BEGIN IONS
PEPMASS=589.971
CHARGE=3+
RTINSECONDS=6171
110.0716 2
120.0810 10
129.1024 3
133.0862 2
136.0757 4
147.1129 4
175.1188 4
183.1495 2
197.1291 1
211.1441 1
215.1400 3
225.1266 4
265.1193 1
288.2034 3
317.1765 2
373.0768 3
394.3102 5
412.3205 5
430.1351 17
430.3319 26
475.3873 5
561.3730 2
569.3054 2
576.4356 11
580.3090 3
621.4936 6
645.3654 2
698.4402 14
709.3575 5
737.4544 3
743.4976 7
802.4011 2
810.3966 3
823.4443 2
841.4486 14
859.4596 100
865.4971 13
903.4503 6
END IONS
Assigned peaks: immonium F = 120.0810, immonium Y = 136.0757, y1 = 175.1188, a2 = 215.1400, b2-H2O = 225.1266, y2 = 288.2034, y4 = 580.3090, y5 = 709.3575, y6 = 810.3966
Proposed peptide: ELPPLFNFTEYELR
How sure: 0.90
Monoisotopic mass: 1766.8879 Da | Bonds covered: 5 of 13 | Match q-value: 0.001 | From protein: Glycogen synthase kinase-3 beta isoform X2 (LOC408976, A0A7M7MNZ7) | Organism: Apis mellifera | Order not shown by the fragments: E1-F8, Y11-E12

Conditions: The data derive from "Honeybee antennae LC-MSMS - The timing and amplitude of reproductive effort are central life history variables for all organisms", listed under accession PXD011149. Organism(s): Apis mellifera. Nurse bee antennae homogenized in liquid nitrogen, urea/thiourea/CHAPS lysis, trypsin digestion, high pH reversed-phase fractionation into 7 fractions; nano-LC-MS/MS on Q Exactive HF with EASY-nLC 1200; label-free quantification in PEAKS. enzyme=trypsin.